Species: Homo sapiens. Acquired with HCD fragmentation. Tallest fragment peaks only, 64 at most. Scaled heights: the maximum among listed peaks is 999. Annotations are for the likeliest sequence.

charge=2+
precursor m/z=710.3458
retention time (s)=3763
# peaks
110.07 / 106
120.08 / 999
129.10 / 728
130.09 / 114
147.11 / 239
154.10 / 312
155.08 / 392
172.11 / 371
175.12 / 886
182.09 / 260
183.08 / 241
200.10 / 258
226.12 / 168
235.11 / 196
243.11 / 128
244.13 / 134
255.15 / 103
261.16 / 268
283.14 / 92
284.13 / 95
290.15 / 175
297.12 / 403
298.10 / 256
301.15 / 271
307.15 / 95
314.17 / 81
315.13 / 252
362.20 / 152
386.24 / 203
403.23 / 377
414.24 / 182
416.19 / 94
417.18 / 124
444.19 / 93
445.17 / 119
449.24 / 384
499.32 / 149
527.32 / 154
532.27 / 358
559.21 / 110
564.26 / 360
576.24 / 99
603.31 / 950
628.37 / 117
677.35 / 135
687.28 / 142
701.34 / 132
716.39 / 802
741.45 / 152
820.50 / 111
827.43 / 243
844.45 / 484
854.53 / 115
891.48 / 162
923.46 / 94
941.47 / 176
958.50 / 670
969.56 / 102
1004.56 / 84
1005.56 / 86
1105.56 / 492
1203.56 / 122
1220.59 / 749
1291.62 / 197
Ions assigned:
120.08 → immonium F
172.11 → a2
175.12 → y1
182.09 → b2-18
183.08 → b2-17
200.10 → b2
243.11 → internal-NQ
290.15 → y2
297.12 → b3-18
298.10 → b3-17
314.17 → internal-LAE
315.13 → b3
403.23 → y3
444.19 → b4-18
445.17 → b4-17
532.27 → y4
559.21 → b5-17
576.24 → b5
603.31 → y5
687.28 → b6-17
701.34 → parent-18^2
716.39 → y6
827.43 → y7-17
844.45 → y7
941.47 → y8-17
958.50 → y8
1105.56 → y9
1203.56 → y10-17
1220.59 → y10
1291.62 → y11
Top hit: QADFNQLAELDR (almost certain, 99%)
Chemical formula: C60H94N18O22
Bonds covered: 11 of 11
Source protein: Spectrin alpha chain, non-erythrocytic 1 (SPTAN1, Q13813)
Location: 2144-2155
Observed mass: 1418.677 Da